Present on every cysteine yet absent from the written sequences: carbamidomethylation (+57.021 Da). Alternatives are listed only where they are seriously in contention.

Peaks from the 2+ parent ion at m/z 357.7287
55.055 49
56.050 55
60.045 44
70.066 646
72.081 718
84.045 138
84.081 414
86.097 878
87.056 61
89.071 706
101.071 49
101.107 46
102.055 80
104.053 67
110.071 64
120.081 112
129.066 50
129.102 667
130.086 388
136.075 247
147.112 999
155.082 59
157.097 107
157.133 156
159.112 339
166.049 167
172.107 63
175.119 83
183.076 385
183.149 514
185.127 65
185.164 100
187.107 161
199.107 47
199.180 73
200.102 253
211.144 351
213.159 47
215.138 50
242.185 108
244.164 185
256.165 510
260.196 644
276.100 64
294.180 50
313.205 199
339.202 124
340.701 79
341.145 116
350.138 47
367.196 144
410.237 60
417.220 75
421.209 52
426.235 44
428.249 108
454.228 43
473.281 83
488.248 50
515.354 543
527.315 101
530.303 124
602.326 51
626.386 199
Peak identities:
y1 +K: 147.112
y2 +L: 260.196
y5 +GVV: 515.354
b2 +AQ: 200.102
y1-H2O: 129.102
y1-NH3: 130.086
y2-H2O: 242.185
y6-NH3: 626.386
b2-NH3: 183.076
a2: 172.107
internal GVV: 256.165
imm(V): 72.081
imm(Q-NH3): 84.045
imm(K-NH3): 84.081
imm(L/I): 86.097
imm(Q): 101.071
imm(K): 101.107
Match: AQGVVLK (0.75); another sequence or form (0.25)
Measured neutral mass: 713.443 Da

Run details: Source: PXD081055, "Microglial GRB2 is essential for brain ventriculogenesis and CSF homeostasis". Taxonomy: Mus musculus. The sample: material: whole brain; genotype: microglia-specific Grb2 knockout (Cx3cr1-Cre Grb2 fl/fl); health: hydrocephalus. Proteins were proteolysed with trypsin. How were the spectra acquired? On Q Exactive Plus, using HCD.